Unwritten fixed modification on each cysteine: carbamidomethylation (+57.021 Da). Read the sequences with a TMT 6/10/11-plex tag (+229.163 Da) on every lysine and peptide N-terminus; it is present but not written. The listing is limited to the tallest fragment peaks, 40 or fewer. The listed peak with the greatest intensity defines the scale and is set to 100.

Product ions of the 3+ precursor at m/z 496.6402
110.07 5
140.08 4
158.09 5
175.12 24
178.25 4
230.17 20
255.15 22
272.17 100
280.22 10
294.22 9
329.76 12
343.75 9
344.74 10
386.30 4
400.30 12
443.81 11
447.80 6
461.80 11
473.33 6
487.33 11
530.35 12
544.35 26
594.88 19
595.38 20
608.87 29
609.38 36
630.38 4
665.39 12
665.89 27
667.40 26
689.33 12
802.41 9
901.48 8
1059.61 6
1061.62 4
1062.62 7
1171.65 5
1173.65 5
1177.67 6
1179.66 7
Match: KVLSSNEPR (confidence 99%)
PTMs: only the fixed ones | Molecular formula: C59[13C]8H116N16[15N]2O19 | Theoretical neutral mass: 1486.8873 Da | Error: +7.7 ppm | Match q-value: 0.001 | Precursor neutral mass: 1486.899 Da
Annotation:
158.09: y1-NH3+
175.12: y1+
230.17: tag ion
255.15: y2-NH3+
272.17: y2+
294.22: b1++
343.75: b2++
400.30: b3++
443.81: b4++
487.33: b5++
544.35: b6++
608.87: b7++
609.38: b7++ isotope
689.33: y6+
802.41: y7+
901.48: y8+

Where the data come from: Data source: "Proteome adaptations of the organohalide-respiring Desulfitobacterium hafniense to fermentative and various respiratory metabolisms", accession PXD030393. This one is from Desulfitobacterium hafniense DCB-2. Sample details: strain: DCB-2; material: cells; extract: OFF-Gel peptide fraction; fraction: 11. The protease used was trypsin. Fragmentation by HCD; spectra measured on Orbitrap Fusion Lumos.